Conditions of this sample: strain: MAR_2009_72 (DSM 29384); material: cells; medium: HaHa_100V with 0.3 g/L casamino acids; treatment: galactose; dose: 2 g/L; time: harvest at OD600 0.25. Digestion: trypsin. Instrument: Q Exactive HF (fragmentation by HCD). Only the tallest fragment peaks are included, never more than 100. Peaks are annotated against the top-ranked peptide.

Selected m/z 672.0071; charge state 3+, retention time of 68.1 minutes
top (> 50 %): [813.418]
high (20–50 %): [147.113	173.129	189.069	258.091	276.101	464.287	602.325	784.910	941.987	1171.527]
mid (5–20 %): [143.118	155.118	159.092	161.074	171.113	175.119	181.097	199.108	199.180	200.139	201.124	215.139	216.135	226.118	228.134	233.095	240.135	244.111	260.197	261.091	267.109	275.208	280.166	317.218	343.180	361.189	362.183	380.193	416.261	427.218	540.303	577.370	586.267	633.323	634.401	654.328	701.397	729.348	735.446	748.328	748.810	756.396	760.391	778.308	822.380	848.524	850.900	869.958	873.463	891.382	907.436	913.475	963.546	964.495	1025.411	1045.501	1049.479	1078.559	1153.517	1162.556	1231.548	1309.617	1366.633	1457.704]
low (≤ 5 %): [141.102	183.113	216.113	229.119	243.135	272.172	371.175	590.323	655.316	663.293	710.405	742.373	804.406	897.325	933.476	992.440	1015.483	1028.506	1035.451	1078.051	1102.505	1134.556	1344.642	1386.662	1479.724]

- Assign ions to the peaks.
  y1	147.113
y2	260.197
y3	317.218
y4	464.287
y5	577.370
y7	735.446
y8	848.524
y9	963.546
y14^2+	756.396
y15^2+	784.910
y16^2+	813.418
y17^2+	869.958
y18^2+	913.475
y19^2+	941.987
b2	189.069
b3	276.101
y16-H2O^2+	804.406
y19-NH3^2+	933.476
b3-H2O	258.091
b4-H2O	371.175
a2	161.074
int. IGG	228.134

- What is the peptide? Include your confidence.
  1. MGSIGGGGRYDDLTGIFGLK (almost certain, 99%)

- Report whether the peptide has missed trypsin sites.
  1 altogether: after R9.

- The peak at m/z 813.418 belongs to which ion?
  The peak at m/z 813.418 belongs to y16^2+, i.e. the last 16 residues (GGGGRYDDLTGIFGLK), charge 2+.

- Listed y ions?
  y1, y2, y3, y4, y5, y7, y8, y9, y14, y15, y16, y17, y18 and y19.